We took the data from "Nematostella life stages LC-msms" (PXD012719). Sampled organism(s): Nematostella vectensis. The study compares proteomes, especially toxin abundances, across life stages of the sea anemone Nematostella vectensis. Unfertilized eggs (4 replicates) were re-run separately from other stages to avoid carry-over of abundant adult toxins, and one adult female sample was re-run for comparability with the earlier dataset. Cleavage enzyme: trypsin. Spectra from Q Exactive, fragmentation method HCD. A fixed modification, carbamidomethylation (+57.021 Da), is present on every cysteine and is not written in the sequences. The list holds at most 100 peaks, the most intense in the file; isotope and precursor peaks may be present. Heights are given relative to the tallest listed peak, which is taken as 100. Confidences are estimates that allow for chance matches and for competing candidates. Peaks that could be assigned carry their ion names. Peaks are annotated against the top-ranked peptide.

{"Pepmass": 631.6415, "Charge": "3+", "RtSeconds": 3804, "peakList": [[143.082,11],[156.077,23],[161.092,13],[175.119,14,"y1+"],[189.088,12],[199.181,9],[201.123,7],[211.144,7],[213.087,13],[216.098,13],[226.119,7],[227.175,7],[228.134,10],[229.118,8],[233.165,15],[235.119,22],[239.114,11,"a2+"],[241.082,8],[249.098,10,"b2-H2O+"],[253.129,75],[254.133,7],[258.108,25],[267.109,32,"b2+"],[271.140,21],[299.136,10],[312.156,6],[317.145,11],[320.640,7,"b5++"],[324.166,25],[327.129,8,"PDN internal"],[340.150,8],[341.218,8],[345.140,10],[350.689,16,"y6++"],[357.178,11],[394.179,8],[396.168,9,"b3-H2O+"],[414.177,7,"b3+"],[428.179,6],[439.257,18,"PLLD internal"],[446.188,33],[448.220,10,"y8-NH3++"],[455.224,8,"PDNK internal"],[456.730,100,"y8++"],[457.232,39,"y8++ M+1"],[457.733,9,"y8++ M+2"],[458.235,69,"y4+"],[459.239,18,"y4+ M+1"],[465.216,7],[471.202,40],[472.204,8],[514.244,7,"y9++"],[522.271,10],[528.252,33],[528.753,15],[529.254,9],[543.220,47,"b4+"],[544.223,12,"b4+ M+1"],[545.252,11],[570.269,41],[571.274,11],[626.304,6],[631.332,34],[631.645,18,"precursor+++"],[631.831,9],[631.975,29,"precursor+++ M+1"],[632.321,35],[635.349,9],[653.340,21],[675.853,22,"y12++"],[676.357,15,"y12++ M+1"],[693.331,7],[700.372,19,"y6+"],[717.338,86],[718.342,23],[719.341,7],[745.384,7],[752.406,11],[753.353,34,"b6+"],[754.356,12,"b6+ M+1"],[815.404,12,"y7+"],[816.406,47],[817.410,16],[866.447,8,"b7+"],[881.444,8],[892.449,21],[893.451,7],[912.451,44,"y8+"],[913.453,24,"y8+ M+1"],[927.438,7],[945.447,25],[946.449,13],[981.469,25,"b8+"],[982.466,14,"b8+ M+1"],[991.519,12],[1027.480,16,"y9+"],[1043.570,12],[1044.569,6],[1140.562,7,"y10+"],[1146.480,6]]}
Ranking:
#1 HEFEPLLDPDNKPGER, probability 99%
PTMs: none | Molecular formula: C83H125N23O28 | Calculated monoisotopic mass: 1891.9064 Da | Explained intensity: 41% | Source protein: UspA domain-containing protein (NEMVEDRAFT_v1g242155, A7S1B4) | Taxon: Nematostella vectensis | Measured neutral mass: 1891.903 Da